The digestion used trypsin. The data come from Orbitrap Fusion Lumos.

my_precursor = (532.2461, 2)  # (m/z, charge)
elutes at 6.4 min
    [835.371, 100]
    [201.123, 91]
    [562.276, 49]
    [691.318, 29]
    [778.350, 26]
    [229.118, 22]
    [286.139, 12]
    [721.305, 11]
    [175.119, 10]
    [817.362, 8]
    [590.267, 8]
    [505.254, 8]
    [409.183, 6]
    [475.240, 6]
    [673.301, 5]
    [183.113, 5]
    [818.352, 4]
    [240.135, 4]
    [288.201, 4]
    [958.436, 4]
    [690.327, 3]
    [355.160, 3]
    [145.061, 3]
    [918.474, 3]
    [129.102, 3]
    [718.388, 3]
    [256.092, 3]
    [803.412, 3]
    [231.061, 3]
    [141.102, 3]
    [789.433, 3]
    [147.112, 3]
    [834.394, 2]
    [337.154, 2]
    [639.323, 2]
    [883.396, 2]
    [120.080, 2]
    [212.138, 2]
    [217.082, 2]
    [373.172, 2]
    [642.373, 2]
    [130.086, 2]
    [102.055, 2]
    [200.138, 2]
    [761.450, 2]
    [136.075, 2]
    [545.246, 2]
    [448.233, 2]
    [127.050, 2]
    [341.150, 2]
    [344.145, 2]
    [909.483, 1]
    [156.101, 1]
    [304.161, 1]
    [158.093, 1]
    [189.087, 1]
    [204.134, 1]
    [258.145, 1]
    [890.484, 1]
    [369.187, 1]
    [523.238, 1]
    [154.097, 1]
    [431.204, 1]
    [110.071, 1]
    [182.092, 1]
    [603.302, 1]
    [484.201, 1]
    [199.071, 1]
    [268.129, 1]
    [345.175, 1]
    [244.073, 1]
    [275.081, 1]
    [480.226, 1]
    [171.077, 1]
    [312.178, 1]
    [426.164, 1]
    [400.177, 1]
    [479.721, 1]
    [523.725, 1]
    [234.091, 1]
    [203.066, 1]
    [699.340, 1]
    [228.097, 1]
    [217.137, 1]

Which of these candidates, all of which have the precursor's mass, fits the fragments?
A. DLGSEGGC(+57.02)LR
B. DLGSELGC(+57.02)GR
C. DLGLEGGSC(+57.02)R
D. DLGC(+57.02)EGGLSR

Candidate A, DLGSEGGC(+57.02)LR. Matches among the b and y ions: 11 for A, 8 for B, 5 for C and 5 for D.

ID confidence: 0.99
Peak assignments: y1 (175.119), y2 (288.201), y3 (448.233), y4 (505.254), y5 (562.276), y6 (691.318), y7 (778.350), y8 (835.371), b2 (229.118), b3 (286.139), b4 (373.172), y1-NH3 (158.093), y3-NH3 (431.204), y5-NH3 (545.246), y6-H2O (673.301), y6-H2O^2+ (337.154), y8-H2O (817.362), y8-NH3 (818.352), y8-H2O^2+ (409.183), b3-H2O (268.129), b4-H2O (355.160), b5-H2O (484.201), a2 (201.123), a3 (258.145), a4 (345.175), p-H2O^2+ (523.238), int. GS-H2O (127.050), int. GS (145.061), int. SE-CO (189.087), int. SE-H2O (199.071), int. SE (217.082), int. GGC(+57.02) (275.081), imm(E) (102.055)